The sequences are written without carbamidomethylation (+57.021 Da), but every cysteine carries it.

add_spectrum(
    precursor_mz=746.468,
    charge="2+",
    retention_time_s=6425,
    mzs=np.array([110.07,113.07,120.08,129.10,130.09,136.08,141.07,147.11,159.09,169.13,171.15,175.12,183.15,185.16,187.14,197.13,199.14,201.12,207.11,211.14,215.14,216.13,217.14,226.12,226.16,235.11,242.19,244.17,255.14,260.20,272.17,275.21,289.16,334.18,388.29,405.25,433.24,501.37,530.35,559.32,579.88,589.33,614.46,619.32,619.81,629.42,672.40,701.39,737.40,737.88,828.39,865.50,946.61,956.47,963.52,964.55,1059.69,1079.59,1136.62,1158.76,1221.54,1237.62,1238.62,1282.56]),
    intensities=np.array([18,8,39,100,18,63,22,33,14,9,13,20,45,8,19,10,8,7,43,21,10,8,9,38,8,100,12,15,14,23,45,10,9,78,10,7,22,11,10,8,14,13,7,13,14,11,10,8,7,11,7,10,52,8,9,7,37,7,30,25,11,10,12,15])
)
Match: AYVVLGQFLLLKK, probability 0.99
PTMs: none; Chemical formula: C74H122N16O16; Theoretical neutral mass: 1490.9225 Da; Matched intensity: 54%; Protein: Barrier-to-autointegration factor-like protein (NEMVEDRAFT_v1g167466, A7S7R7); Location: 43-55; Species: Nematostella vectensis; Order taken from the database: A1-Y2, G6-F8
What each peak is: y1 +K = 147.11, y2 +K = 275.21, y3 +L = 388.29, y5 +LL = 614.46, y8 +GQF = 946.61, y9 +L = 1059.69, y9^2+ = 530.35, y10 +V = 1158.76, y10^2+ = 579.88, y11^2+ +V = 629.42, b2 +AY = 235.11, b3 +V = 334.18, b4 +V = 433.24, y1-H2O = 129.10, y1-NH3 = 130.09, a2 = 207.11, a4 = 405.25, internal-VV-CO = 171.15, internal-VV = 199.14, internal-LK = 242.19, imm F = 120.08, imm Y = 136.08

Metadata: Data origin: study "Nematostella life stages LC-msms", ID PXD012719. organism=Nematostella vectensis. enzyme=trypsin. The spectra come from Q Exactive, and fragmentation was by HCD.